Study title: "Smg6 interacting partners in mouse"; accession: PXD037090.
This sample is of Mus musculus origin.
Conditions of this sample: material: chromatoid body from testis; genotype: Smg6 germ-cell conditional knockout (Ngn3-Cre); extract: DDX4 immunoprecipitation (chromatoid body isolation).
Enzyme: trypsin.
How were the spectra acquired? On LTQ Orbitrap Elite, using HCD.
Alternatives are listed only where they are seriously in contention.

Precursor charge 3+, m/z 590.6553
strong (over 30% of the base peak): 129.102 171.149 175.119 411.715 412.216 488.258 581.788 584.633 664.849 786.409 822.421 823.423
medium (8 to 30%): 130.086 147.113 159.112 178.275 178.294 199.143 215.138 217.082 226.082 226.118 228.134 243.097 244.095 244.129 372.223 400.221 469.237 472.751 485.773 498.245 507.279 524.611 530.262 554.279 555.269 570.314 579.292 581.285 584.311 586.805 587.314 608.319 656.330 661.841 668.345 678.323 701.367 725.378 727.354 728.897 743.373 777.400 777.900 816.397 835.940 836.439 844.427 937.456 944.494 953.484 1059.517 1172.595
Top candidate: VVDKGVIDKDNVNQAR (high, 99%)
Modified residues: none; Molecular formula: C74H128N24O26; Error: +0.5 ppm; Bond coverage: 11 of 15; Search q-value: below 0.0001; Protein match: Paraneoplastic antigen Ma1 homolog (Pnma1, Q8C1C8); Position in protein: 275-290; Species: Mus musculus; Observed mass: 1768.944 Da
Peak identities: 175.119 -> y1; 488.258 -> y4; 701.367 -> y6; 816.397 -> y7; 944.494 -> y8; 472.751 -> y8(2+); 1059.517 -> y9; 530.262 -> y9(2+); 1172.595 -> y10; 586.805 -> y10(2+); 664.849 -> y12(2+); 728.897 -> y13(2+); 786.409 -> y14(2+); 524.611 -> y14(3+); 835.940 -> y15(2+); 199.143 -> b2; 656.330 -> y12-NH3(2+); 777.400 -> y14-H2O(2+); 777.900 -> y14-NH3(2+); 171.149 -> a2; 400.221 -> internal VDKG; 836.439 -> y15(2+) isotope